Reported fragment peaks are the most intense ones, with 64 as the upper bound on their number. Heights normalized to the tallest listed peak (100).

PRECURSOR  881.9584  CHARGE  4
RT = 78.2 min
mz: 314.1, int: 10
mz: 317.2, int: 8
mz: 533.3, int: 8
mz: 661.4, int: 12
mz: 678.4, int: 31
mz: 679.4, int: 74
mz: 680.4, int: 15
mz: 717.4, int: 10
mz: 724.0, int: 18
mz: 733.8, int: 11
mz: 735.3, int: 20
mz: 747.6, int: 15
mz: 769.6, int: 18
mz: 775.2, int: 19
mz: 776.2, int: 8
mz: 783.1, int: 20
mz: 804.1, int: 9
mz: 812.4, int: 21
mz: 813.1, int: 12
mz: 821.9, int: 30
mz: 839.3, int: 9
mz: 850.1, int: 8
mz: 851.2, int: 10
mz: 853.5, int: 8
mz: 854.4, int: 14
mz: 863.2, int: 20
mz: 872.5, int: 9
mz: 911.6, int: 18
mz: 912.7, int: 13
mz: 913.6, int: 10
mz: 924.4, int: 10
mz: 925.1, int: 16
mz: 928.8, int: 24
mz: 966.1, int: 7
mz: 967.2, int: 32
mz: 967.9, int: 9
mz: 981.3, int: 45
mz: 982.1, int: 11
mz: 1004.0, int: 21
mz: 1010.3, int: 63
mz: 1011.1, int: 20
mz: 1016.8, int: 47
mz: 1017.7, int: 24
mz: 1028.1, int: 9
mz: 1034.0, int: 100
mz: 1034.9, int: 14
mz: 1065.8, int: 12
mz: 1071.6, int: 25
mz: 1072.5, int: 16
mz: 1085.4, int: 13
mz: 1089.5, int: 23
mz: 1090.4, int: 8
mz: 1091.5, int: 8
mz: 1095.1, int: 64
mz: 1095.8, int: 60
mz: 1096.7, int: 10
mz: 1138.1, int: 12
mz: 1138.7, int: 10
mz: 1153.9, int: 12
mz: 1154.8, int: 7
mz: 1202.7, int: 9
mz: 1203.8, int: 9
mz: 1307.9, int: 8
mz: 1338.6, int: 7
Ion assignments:
* 911.6 = y9
* 1202.7 = y11
* 851.2 = y16^2
* 924.4 = y17^2
* 981.3 = y18^2
* 1016.8 = y19^2
* 678.4 = y19^3
* 1085.4 = y20^2
* 724.0 = y20^3
* 1153.9 = y21^2
* 967.2 = y26^3
* 1010.3 = y27^3
* 1034.0 = y28^3
* 1095.1 = y30^3
* 1138.1 = y31^3
* 1091.5 = b10
* 747.6 = b13^2
* 783.1 = b14^2
* 839.3 = b15^2
* 1307.9 = b23^2
* 966.1 = b26^3
* 1338.6 = b12-18
* 1095.8 = b20-18^2
* 912.7 = y9 isotope
Top hit: IEALAEDFSDKHHALFLGRGDQYPIALEGALK, confident, 99%
Calculated monoisotopic mass: 3523.8100 Da
Precursor mass error: -1.6 ppm
Explained intensity: 50%
Cleavages seen: 15 of 31
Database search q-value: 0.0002
Observed mass: 3523.804 Da
Order not shown by the fragments: A3-L4, D7-D10, L17-D21, Q22-Y23, P24-A26, L27-K32

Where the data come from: Proteins were subjected to digestion with trypsin. The mass spectrometer used was LTQ Orbitrap Elite, with CID as the fragmentation method. Expect fragment mass errors of up to 0.5 m/z.